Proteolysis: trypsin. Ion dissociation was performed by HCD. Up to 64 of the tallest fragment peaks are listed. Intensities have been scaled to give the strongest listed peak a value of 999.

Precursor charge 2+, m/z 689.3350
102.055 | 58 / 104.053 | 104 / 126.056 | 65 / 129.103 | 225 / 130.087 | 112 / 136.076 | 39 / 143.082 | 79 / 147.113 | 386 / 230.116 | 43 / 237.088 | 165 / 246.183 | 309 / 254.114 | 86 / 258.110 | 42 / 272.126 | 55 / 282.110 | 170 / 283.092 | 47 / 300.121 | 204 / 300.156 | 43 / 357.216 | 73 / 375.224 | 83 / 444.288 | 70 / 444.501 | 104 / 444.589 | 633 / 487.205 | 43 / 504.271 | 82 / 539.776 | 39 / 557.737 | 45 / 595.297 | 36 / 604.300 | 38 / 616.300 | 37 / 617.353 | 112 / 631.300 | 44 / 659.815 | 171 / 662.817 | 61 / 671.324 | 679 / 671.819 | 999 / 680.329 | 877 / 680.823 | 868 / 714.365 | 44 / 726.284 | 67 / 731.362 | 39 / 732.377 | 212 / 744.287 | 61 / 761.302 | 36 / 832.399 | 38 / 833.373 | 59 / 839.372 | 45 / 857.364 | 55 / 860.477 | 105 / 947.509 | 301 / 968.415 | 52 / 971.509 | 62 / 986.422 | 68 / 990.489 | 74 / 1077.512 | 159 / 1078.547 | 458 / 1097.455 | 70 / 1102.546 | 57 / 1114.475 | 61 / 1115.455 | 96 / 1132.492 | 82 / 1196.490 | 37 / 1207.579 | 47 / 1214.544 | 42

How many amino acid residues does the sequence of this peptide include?
11 residues.

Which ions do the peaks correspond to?
y1 +K (147.113); y2 +V (246.183); y3 +E (375.224); y4 +E (504.271); y5 +L (617.353); y6 +D (732.377); y7 +K (860.477); y8 +S (947.509); y9 +M (1078.547); y9(2+) (539.776); y10 +E (1207.579); y10(2+) (604.300); b2 +[Acetyl]-QE (300.121); b9 (1132.492); y1-18 (129.103); y1-17 (130.087); y3-18 (357.216); y6-18 (714.365); y10-18(2+) (595.297); b2-18 (282.110); b2-17 (283.092); b6-17 (744.287); b7-17 (857.364); b8-17 (986.422); b9-18 (1114.475); b9-17 (1115.455); b9-18(2+) (557.737); b10-17 (1214.544); a1 (143.082); a2 (272.126); precursor-18(2+) (680.329); precursor-17(2+) (680.823); int(DLEE) (487.205); imm(E) (102.055); imm(M) (104.053)

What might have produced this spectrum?
[Acetyl]-QEMSKDLEEVK [99%]